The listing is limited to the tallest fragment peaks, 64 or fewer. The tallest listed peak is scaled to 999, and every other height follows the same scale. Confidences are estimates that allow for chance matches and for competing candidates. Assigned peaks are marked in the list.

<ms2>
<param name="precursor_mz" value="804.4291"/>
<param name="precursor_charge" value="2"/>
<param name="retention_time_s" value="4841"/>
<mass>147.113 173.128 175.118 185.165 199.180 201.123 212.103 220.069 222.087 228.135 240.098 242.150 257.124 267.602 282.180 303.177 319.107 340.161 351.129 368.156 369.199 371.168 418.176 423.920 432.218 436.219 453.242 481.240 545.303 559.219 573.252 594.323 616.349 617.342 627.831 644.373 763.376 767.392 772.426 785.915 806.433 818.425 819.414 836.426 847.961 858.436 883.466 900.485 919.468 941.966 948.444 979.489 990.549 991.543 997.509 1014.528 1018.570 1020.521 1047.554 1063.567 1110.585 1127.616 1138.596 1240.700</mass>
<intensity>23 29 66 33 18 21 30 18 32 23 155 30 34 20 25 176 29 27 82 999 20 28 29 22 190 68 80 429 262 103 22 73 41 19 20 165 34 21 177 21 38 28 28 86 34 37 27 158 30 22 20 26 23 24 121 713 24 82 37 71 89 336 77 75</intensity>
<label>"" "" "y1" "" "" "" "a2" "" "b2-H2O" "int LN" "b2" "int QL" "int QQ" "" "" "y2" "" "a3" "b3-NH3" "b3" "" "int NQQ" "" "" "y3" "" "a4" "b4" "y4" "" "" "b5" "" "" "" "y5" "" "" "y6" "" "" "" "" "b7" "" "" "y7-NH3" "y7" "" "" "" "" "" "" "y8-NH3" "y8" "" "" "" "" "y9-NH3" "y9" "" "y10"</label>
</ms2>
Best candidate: [Gln->pyro-Glu]-QQQLLNQQVLEQR (very high)
PTMs: cyclisation to pyroglutamate on the N-terminus
Formula: C68H114N22O23
Mass error: +0.6 ppm
Cleavages seen: 11 of 12
From protein: Regulatory factor X-associated protein (RFXAP, O00287)
Species: Homo sapiens

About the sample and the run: The sample derives from Homo sapiens. Sample details: strain: NB4; material: cells; medium: RPMI-1640; method: label-free nanoLC-MS/MS, Q Exactive, Top10 HCD. Enzyme: trypsin. The fragments were produced by HCD.